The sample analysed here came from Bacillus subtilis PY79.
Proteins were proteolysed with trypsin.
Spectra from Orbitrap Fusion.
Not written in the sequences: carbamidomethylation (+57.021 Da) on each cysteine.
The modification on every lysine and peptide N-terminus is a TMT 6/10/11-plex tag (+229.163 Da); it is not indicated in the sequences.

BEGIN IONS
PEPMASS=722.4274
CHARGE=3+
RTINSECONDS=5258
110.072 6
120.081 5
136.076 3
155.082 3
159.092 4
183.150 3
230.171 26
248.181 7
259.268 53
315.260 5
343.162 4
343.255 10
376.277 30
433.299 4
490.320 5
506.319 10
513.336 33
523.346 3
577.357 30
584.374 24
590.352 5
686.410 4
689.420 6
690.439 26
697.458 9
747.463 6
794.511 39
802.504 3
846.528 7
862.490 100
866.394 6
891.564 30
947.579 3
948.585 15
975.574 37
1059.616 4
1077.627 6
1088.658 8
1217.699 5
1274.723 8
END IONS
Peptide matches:
#1 IYAIGDIIEGPPLAHK, probability 0.99
PTMs: only the fixed ones
Error: -2.7 ppm
Intensity explained: 80%
Cleavages seen: 15 of 15
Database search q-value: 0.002
Taxon: Bacillus subtilis
Termini: one end was not made by the enzyme
Order not shown by the fragments: none
Peak labels:
110.072: immonium H
136.076: immonium Y
155.082: internal-GP
230.171: whole tag
315.260: a1
343.255: b1
376.277: y1
506.319: b2
513.336: y2
577.357: b3
584.374: y3
690.439: b4
697.458: y4
747.463: b5
794.511: y5
862.490: b6
891.564: y6
947.579: a7
948.585: y7
975.574: b7
1059.616: y8-H2O
1077.627: y8
1088.658: b8
1217.699: b9
1274.723: b10